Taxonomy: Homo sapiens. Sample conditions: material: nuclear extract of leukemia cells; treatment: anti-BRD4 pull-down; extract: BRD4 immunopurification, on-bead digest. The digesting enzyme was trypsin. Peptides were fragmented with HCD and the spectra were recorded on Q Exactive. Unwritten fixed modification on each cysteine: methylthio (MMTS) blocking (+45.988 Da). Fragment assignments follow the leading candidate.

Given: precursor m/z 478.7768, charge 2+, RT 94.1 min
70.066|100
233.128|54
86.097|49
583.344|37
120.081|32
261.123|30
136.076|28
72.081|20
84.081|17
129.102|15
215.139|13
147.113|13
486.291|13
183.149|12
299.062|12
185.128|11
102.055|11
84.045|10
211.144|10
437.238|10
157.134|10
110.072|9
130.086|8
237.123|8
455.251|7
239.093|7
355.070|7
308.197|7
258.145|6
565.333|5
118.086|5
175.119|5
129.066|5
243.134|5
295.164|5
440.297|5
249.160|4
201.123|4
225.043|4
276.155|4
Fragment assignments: P immonium 70.066 | E-H2O immonium 84.045 | K-NH3 immonium 84.081 | L/I immonium 86.097 | E immonium 102.055 | y1-H2O 129.102 | y1-NH3 130.086 | Y immonium 136.076 | y1 147.113 | int(LP-CO) 183.149 | int(LP) 211.144 | int(LE-CO) 215.139 | a2 233.128 | int(LE) 243.134 | y2-H2O 258.145 | b2 261.123 | y2 276.155 | int(LPP) 308.197 | int(PPLE) 437.238 | y4 486.291 | y5-H2O 565.333 | y5 583.344
Peptide call: PYLPPLEK
Estimated probability: 99%
Lower-ranked matches: none in contention
Mods: none
Formula: C47H73N9O12
Mass error: +1.2 ppm
Intensity explained: 74%
Bond coverage: 5 of 7
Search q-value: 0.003
Protein: U1 small nuclear ribonucleoprotein 70 kDa (SNRNP70, P08621)
Residues: 20-27
Species: Homo sapiens
Peptide ends: one end was not made by the enzyme
Residues whose order the peaks leave open: P1-Y2, P5-L6